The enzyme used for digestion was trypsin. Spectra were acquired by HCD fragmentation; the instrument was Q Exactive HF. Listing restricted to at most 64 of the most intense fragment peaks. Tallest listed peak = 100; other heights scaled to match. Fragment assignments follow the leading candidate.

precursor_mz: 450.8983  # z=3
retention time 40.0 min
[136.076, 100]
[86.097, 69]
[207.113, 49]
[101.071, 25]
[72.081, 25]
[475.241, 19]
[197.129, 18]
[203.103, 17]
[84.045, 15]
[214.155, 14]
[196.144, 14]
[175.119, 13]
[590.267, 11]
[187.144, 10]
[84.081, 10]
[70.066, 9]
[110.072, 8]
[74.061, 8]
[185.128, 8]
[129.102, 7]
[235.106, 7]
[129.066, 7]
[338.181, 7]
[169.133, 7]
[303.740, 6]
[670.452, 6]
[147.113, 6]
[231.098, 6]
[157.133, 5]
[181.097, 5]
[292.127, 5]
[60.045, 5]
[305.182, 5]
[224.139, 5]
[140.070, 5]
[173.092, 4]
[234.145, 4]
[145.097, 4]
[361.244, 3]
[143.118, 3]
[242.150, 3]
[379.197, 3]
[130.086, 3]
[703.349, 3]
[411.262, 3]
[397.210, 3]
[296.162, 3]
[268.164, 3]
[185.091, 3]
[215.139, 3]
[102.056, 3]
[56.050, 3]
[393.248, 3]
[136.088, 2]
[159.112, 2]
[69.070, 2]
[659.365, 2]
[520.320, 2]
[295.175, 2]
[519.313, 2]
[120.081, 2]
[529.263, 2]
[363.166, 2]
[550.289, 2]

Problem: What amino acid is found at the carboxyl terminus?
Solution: Arginine, R.

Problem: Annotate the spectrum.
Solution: y_1 175.12, y_2 338.18, y_3 475.24, y_4 590.27, y_5 703.35, b_2 235.11, b_3 363.17, a_2 207.11, int(AT-CO) 145.10, int(IA-CO) 157.13, int(AT) 173.09, int(IA) 185.13, int(TL-CO) 187.14, int(TL-H2O) 197.13, int(QI-CO) 214.16, int(TL) 215.14, int(QI) 242.15, int(YQ) 292.13, immonium T 74.06, immonium Q-NH3 84.05, immonium L/I 86.10, immonium Q 101.07, immonium H 110.07, immonium Y 136.08

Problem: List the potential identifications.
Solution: AYQIATLDHYR
Conf.: almost certain, 99%

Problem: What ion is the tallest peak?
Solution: Peak at m/z 136.076, assigned immonium Y: the immonium ion of tyrosine.

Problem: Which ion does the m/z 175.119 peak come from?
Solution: m/z 175.119: y_1, the last residue (R), charge 1+.